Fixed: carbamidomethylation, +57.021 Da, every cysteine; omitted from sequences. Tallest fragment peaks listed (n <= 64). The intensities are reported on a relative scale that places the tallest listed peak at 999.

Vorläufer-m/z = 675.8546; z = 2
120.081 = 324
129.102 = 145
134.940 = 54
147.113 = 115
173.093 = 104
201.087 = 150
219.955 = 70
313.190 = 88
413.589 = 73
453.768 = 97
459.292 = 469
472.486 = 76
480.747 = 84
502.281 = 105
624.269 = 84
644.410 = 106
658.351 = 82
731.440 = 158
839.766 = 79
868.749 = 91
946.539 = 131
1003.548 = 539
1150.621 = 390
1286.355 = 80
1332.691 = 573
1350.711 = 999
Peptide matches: {"EAFGSQSGKPSKK": "high"}
PTMs: none; Calculated mass: 1349.6939 Da; Error: +0.5 ppm; Bond coverage: 7 of 12; Protein match: Peptidyl-prolyl cis-trans isomerase (LOC113500627, A0A7E5WAQ5); Peptide ends: one end was not made by the enzyme
Peak labels:
147.113 → y1
459.292 → y4
644.410 → y6
731.440 → y7
946.539 → y9
1003.548 → y10
502.281 → y10^2
1150.621 → y11
201.087 → b2
129.102 → y1-H2O
173.093 → a2
1350.711 → prec
313.190 → internal KPS
120.081 → imm. F

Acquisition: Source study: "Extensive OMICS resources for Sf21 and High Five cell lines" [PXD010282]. The study covers Spodoptera frugiperda and Trichoplusia ni. Digestion protease: trypsin. Fragment peaks have been charge-reduced to 1+ wherever their charge could be determined.